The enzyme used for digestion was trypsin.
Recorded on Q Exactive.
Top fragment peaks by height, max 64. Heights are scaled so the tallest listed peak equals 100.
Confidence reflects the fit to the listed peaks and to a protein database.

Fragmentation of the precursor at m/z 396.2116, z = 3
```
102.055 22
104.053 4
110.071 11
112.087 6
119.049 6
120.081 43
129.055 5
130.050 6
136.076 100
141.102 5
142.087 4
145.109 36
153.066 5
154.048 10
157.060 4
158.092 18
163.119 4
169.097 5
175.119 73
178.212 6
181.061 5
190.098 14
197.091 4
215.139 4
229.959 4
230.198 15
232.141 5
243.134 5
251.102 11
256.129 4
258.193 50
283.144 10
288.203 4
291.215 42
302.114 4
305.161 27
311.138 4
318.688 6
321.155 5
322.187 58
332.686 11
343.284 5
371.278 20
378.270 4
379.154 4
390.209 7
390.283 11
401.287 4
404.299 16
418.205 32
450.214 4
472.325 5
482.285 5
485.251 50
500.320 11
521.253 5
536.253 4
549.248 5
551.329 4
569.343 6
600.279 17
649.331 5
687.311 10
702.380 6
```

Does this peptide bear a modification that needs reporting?
Yes; an iTRAQ 4-plex tag on the N-terminus.

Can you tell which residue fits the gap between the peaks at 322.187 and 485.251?
Delta = 163.064; match: tyrosine (Y) (residue mass 163.063).

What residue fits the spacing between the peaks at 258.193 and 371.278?
The step is 113.085; leucine or isoleucine (L/I) has residue mass 113.084 and matches it.

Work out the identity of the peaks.
136.076 Y immonium, 175.119 y1, 322.187 y2, 258.193 b1, 485.251 y3, 120.081 F immonium, 145.109 cleaved tag, 305.161 y2-NH3, 102.055 E immonium, 371.278 b2, 158.092 y1-NH3, 600.279 y4, 230.198 a1, 500.320 b3, 283.144 int YF-CO, 687.311 y5, 390.209 precursor-H2O^3, 702.380 b5, 569.343 b4-H2O, 112.087 R-NH3 immonium, 343.284 a2, 243.134 int LE, 472.325 a3, 311.138 int YF, 215.139 int LE-CO

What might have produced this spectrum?
* [iTRAQ4plex]-LLESDYFR [very high]

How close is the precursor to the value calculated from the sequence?
Error in ppm: -1.9 (calculated m/z 396.2123).

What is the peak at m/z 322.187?
The ion at m/z 322.187 is y2, corresponding to the last 2 residues (FR), charge 1+.

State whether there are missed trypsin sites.
No missed cleavages.

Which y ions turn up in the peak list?
y1, y2, y3, y4 and y5.